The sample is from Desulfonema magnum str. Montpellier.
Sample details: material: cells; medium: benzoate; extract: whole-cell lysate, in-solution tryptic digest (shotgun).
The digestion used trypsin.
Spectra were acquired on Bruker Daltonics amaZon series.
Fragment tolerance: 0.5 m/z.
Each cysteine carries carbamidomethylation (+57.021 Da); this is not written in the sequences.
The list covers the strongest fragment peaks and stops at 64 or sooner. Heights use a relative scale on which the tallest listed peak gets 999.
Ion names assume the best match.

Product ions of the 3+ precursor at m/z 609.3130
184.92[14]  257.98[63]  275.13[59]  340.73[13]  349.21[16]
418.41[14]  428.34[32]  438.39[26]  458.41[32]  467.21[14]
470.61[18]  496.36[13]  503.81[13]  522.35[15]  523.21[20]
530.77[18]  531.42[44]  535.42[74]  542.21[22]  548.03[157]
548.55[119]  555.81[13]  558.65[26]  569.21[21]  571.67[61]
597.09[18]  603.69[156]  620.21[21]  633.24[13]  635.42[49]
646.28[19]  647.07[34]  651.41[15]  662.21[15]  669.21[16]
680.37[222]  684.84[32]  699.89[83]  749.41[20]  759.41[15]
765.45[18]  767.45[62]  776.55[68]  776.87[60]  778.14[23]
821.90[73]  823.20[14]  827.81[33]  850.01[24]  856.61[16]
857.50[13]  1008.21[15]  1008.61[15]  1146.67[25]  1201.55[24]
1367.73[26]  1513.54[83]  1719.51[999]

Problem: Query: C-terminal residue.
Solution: It is lysine (K).

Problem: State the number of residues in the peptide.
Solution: Number of residues: 16.

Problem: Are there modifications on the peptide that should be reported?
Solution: No, nothing to report.

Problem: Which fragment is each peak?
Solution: y2 275.13, b4 428.34, b9-H2O^2+ 458.41, b10^2+ 531.42, y4 535.42, y14^3+ 548.03, y15^3+ 571.67, precursor-H2O^3+ 603.69, b6 680.37, y12^2+ 699.89, b14-H2O^2+ 767.45, b14^2+ 776.55, y10 1146.67, y13 1513.54

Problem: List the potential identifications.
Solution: IAKDDHPGVQMVMEQK - very strong, 99%